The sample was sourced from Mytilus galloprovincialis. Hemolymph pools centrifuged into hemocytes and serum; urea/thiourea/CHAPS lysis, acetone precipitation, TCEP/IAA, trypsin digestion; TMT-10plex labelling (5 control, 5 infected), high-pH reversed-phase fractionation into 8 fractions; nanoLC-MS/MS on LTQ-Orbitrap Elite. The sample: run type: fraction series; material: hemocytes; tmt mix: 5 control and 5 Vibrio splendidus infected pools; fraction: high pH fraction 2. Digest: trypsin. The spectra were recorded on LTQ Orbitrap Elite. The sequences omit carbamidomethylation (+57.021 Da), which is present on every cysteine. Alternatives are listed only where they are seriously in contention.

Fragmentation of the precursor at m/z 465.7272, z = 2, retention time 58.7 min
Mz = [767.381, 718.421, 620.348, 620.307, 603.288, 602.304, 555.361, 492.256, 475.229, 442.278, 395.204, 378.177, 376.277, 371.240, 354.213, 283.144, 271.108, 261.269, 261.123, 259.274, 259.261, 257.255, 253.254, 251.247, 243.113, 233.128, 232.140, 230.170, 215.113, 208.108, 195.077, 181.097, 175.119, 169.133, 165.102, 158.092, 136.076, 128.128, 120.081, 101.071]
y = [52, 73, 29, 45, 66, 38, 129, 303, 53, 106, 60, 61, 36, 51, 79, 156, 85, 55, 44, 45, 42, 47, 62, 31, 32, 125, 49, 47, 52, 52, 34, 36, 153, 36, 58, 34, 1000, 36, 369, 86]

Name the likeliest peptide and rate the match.
- YFQPYGR (99%)

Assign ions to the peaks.
Y immonium = 136.076; F immonium = 120.081; y4 = 492.256; a2 = 283.144; y1 = 175.119; internal PY-CO = 233.128; Q immonium = 101.071; y5-NH3 = 603.288; y3-NH3 = 378.177; y3 = 395.204; y4-NH3 = 475.229; y2-NH3 = 215.113; y6 = 767.381; y2 = 232.140; internal PY = 261.123; y1-NH3 = 158.092

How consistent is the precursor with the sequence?
The theoretical value, m/z 465.7271, yields a relative error of +0.3 ppm.

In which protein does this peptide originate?
Uncharacterized protein (MGAL_10B067178, A0A8B6BNE8), residues 439 to 445.